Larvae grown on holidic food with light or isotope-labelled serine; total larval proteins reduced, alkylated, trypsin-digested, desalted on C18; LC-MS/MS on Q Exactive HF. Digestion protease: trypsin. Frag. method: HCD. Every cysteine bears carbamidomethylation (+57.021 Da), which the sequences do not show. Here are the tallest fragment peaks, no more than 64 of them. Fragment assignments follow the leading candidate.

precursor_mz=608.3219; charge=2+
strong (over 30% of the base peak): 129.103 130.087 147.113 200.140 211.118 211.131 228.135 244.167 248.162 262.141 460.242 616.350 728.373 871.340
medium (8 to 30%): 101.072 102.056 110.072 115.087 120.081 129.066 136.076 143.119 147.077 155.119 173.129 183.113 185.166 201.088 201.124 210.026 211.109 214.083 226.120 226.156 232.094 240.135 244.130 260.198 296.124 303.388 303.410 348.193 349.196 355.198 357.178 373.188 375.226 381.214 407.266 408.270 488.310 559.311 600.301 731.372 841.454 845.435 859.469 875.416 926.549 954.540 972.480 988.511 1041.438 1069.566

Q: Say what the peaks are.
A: 147.113 is y1 +K, 244.167 is y2 +P, 616.350 is y5 +PFQ, 731.372 is y6 +D, 859.469 is y7 +K, 988.511 is y8 +E, 228.135 is b2 +NI, 357.178 is b3 +E, 600.301 is b5 +KD, 972.480 is b8 +PFQ, 129.103 is y1-H2O, 130.087 is y1-NH3, 226.156 is y2-H2O, 355.198 is y3-NH3, 841.454 is y7-H2O, 211.109 is b2-NH3, 200.140 is a2, 373.188 is int(PFQ), 101.072 is immonium Q, 102.056 is immonium E, 120.081 is immonium F

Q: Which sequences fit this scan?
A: NIEKDPFQPK
Certainty: very high, 99%

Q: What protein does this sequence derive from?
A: LD36566p (CG1532, Q7K0S8), residues 284 to 293; the same sequence is also encoded elsewhere (other genes: 1).